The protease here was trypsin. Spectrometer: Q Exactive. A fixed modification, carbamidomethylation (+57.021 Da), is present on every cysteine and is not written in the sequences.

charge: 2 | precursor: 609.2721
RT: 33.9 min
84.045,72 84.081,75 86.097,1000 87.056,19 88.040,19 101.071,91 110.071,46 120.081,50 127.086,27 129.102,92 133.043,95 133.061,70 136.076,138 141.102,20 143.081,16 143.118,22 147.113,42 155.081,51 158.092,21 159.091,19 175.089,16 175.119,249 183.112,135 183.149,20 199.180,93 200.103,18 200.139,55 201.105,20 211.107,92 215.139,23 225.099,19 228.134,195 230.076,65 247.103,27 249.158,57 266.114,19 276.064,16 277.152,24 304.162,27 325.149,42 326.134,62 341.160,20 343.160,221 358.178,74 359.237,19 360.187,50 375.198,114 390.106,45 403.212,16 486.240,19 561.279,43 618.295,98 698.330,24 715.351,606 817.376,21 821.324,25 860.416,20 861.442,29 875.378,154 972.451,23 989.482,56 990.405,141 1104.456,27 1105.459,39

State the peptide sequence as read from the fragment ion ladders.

The neutral mass calculated from the precursor m/z 609.2721 and charge 2+ is 1216.530 Da.

The y ladder begins at 19.018 (water plus a proton) and is read from the C-terminus:
y1 175.119: +156.101 = R
y2 304.162: +129.043 = E
y3 375.198: +71.036 = A
y4 561.279: +186.081 = W
y5 618.295: +57.016 = G
y6 715.351: +97.056 = P
y7 875.378: +160.027 = C(+57.02)
y8 990.405: +115.027 = D
y9 1104.456: +114.051 = N
Whole peptide (MH+) minus the last y ion: 113.08 = L/I

b series, reading in from the N-terminus, initial value a proton (1.007):
b2 228.134: +227.127 = a gap that may be A + R, or L/I + N, or Q + V (this step gives no order)
b3 343.160: +115.026 = D

Matched to LNDCPGWAER, 1216.530 Da calc. The masses do not tell L from I, so that choice is not read from the ladders.

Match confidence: 99%
Marked peaks:
* 84.045 = imm(E-H2O)
* 86.097 = imm(L/I)
* 87.056 = imm(N)
* 88.040 = imm(D)
* 127.086 = PG-CO internal
* 133.043 = imm(C(cam))
* 155.081 = PG internal
* 158.092 = y1-NH3
* 159.091 = imm(W)
* 175.119 = y1
* 200.139 = a2
* 211.107 = b2-NH3
* 228.134 = b2
* 230.076 = ND internal
* 276.064 = DC internal
* 304.162 = y2
* 325.149 = b3-H2O
* 326.134 = b3-NH3
* 341.160 = PGW internal
* 343.160 = b3
* 358.178 = y6^2
* 375.198 = y3
* 390.106 = NDC internal
* 561.279 = y4
* 618.295 = y5
* 698.330 = y6-NH3
* 715.351 = y6
* 875.378 = y7
* 990.405 = y8
* 1104.456 = y9